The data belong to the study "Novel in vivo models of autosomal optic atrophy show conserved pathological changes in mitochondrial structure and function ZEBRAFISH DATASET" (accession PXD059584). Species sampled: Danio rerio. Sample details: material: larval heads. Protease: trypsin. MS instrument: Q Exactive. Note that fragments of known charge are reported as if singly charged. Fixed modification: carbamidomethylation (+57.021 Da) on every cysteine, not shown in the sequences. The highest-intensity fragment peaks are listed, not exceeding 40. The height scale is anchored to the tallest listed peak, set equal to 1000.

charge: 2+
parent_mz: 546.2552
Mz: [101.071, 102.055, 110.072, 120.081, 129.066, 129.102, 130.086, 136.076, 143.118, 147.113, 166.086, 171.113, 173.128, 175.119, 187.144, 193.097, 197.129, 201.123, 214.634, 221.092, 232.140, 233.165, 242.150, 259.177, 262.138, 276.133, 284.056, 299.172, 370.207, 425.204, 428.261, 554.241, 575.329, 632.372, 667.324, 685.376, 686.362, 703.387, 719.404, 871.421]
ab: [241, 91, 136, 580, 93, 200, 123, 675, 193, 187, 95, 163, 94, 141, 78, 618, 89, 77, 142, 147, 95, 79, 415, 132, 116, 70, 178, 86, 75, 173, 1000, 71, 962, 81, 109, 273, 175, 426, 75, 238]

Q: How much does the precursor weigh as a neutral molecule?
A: Neutral mass: 1090.496 Da; formula: (m/z − 1.00728) × 2.

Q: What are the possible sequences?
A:
1. GYGFIEYDK - 99%

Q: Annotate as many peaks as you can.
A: y(1) 147.113, y(2) 262.138, y(3) 425.204, y(4) 554.241, y(5) 667.324, y(7) 871.421, b(2) 221.092, y(1)-H2O 129.102, y(1)-NH3 130.086, a(2) 193.097, E immonium 102.055, F immonium 120.081, Y immonium 136.076